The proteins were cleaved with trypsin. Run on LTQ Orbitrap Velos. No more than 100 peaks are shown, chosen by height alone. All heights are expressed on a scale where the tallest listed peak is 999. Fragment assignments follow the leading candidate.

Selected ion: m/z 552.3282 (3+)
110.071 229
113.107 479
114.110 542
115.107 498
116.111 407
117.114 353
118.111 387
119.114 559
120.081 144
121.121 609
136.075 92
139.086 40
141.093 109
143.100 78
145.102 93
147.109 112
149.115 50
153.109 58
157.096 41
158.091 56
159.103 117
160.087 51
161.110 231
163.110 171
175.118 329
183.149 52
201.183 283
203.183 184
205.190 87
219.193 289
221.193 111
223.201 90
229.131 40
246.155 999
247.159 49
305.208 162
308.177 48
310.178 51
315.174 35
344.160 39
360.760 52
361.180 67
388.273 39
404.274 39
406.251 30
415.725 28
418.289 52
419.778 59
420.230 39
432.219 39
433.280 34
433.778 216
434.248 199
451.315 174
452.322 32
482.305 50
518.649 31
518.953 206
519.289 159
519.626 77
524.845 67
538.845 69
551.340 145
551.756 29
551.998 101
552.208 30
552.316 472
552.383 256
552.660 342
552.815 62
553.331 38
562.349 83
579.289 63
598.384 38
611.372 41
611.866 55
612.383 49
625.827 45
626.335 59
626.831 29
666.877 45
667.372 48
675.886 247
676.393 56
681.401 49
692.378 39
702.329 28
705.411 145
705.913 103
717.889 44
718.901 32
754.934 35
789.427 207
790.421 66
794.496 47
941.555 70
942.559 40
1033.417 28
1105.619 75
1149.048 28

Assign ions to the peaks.
175.118 y1; 246.155 y2; 361.180 y3; 432.219 y4; 579.289 y5; 692.378 y6; 789.427 y7; 611.372 y8++; 434.248 b1; 433.778 b2++; 482.305 b3++; 538.845 b4++; 612.383 b5++; 705.411 b7++; 158.091 y1-NH3; 229.131 y2-NH3; 344.160 y3-NH3; 406.251 a1; 113.107 tag reporter; 114.110 tag reporter; 115.107 tag reporter; 116.111 tag reporter; 117.114 tag reporter; 118.111 tag reporter; 119.114 tag reporter; 121.121 tag reporter; 247.159 y2 isotope; 705.913 b7++ isotope

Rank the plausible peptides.
1) [iTRAQ8plex]-EK[iTRAQ8plex]PLFAN[Deamidated]AR (0.99)

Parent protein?
Rubisco expression protein (cbbX, A0A6B9XT36), residues 236 to 244.

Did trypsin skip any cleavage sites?
No missed sites.